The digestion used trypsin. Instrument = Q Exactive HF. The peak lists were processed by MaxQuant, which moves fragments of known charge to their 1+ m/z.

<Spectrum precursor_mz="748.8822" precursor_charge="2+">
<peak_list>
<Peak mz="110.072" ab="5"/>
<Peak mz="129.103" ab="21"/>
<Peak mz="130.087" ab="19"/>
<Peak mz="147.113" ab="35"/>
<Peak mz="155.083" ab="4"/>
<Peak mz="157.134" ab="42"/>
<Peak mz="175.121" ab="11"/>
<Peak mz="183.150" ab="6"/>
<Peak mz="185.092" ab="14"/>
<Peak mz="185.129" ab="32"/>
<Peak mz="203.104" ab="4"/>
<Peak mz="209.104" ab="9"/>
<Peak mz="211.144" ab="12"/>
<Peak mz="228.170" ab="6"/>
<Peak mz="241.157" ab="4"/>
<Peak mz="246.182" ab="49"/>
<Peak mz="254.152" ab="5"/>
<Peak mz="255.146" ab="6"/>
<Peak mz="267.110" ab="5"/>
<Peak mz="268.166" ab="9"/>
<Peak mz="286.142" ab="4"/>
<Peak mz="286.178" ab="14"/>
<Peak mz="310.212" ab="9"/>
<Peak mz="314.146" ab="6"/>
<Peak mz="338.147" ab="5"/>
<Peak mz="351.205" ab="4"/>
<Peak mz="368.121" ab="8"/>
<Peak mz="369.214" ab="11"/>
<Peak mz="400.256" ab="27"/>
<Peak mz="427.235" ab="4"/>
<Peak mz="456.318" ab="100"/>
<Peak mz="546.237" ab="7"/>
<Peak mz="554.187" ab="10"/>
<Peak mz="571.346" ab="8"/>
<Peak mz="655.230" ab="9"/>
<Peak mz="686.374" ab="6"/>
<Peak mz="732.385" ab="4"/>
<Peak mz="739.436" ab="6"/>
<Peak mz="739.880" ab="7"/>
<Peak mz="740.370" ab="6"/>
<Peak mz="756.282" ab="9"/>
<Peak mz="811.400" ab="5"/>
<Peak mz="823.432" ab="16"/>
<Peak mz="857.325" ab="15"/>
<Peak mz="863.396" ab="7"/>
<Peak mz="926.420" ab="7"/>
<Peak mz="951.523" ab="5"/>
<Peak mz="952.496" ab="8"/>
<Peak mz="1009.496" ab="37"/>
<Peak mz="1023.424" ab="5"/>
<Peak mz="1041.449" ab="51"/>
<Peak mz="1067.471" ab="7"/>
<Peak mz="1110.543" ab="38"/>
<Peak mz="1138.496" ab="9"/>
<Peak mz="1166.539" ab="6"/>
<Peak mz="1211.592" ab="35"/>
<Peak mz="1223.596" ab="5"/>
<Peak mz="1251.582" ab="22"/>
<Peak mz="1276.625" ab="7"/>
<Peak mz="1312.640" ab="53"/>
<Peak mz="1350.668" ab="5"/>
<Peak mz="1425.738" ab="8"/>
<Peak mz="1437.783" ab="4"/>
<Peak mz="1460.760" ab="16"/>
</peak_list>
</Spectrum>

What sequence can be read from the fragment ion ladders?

The neutral mass of the precursor (m/z 748.8822, 2+) is 1495.750 Da.

y series, C-terminal residue first, counted from water plus a proton (19.018):
y1 147.113: +128.095 = K
y2 246.182: +99.069 = V
y4 456.318: +210.136 = a gap that could be L/I + P
y5 571.346: +115.028 = D
y6 686.374: +115.028 = D
y7 823.432: +137.058 = H
y? 1009.496: +186.064 = a gap that could be W, or A + D, or E + G
y? 1110.543: +101.047 = T
y? 1211.592: +101.049 = T
y? 1312.640: +101.048 = T
The gap from the last y ion to the whole peptide (MH+) is 184.12, which corresponds to a gap that could be A + L/I

Here is the b series, read from the N-terminus and starting from a proton (1.007):
b2 185.129: +184.122 = a gap that could be A + L/I
b3 286.178: +101.049 = T
b? 811.400: +525.222 = an open gap
b? 926.420: +115.020 = D
b? 1041.449: +115.029 = D
b? 1138.496: +97.047 = P
b? 1251.582: +113.086 = L/I
From: last b ion; to: whole peptide (MH+ - H2O); difference: 227.16 = a gap that could be K + V

These steps get as far as [184.122 Da]TTT[186.064 Da]HDDPLVK, leaving the gaps open. Read L as L or I.

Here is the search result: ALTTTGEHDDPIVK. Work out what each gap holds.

AL accounts for the 184.122 gap (calc. 184.121).
GE accounts for the 186.064 gap (calc. 186.064).
Whole peptide: calculated 1495.752 Da, measured 1495.750.

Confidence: 99%
Matched peaks: 110.072 (immonium H) | 129.103 (y1-H2O) | 130.087 (y1-NH3) | 147.113 (y1) | 157.134 (a2) | 183.150 (internal PI-CO) | 185.092 (internal TT-H2O) | 185.129 (b2) | 203.104 (internal TT) | 211.144 (internal PI) | 228.170 (y2-H2O) | 246.182 (y2) | 267.110 (internal EH) | 268.166 (b3-H2O) | 286.178 (b3) | 310.212 (internal PIV) | 368.121 (internal HDD) | 369.214 (b4-H2O) | 456.318 (y4) | 571.346 (y5) | 686.374 (y6) | 739.880 (precursor-H2O^2+) | 740.370 (precursor-NH3^2+) | 811.400 (b8) | 823.432 (y7) | 926.420 (b9) | 1009.496 (y9) | 1041.449 (b10) | 1110.543 (y10) | 1138.496 (b11) | 1211.592 (y11) | 1223.596 (a12) | 1251.582 (b12) | 1312.640 (y12)